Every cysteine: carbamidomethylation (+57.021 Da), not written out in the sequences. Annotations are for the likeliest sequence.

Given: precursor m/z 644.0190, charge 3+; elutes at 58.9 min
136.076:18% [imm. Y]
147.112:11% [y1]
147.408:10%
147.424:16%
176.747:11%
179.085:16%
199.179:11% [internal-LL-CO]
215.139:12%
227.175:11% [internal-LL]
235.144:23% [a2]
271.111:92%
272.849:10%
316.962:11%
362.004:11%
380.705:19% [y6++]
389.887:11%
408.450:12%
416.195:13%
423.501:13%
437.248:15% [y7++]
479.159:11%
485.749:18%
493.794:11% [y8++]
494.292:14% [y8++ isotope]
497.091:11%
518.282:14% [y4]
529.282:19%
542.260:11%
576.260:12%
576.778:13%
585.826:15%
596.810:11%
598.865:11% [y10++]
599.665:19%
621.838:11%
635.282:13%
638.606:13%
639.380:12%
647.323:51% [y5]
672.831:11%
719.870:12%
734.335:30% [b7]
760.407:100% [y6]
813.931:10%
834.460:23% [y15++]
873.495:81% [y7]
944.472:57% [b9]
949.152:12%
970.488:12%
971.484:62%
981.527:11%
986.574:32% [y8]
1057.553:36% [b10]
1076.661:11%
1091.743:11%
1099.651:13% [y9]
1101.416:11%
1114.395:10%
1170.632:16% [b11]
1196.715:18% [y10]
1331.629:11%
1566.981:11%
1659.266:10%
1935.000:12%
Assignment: VYGPSTEPLLLLEEIEK, secure
PTMs: none; Molecular formula: C89H144N18O29; Monoisotopic mass: 1929.0347 Da; Residues whose order the peaks leave open: V1-Y2, G3-E7, E14-E16

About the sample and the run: Experimental condition: run type: standard. Ions fragmented via HCD. Material: synthetic peptides.